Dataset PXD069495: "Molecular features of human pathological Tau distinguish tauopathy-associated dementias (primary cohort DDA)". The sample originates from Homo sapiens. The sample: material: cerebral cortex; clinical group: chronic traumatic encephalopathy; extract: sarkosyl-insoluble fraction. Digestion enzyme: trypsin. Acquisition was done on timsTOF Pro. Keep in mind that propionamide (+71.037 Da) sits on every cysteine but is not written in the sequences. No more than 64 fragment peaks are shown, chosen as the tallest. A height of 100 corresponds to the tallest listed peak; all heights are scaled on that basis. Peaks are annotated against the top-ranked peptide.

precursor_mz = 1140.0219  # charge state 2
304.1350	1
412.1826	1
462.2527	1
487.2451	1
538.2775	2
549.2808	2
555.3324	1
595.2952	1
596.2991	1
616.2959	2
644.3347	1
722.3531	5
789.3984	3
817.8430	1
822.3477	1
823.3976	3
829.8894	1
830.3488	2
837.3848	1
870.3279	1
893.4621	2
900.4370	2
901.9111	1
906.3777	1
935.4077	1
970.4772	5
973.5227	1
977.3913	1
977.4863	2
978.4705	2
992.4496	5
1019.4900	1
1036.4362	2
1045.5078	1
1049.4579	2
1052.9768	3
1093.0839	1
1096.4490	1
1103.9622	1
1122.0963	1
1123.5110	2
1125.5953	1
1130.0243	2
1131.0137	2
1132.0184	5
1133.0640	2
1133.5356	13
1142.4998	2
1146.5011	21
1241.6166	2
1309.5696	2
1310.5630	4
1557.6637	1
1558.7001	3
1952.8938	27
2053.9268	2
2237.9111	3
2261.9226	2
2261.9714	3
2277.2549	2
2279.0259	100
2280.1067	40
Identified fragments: 462.2527 = y3, 549.2808 = y4, 722.3531 = b6, 823.3976 = b7, 970.4772 = b8, 1049.4579 = y9, 1131.0137 = precursor-H2O^2, 1133.5356 = b9, 1146.5011 = y10, 1309.5696 = y11, 1557.6637 = y13, 1952.8938 = y17, 2279.0259 = precursor
Candidates, best first: {"YYPLGQTFYPGPGCDSLCR": "high, 90%"}
Chemical formula: C103H147N25O30S2
Monoisotopic mass: 2278.0187 Da
Precursor mass error: +4.6 ppm
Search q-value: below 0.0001
Species: Homo sapiens
Precursor neutral mass: 2278.029 Da
Residues whose order the peaks leave open: P3-Q6, G11-D15, L17-R19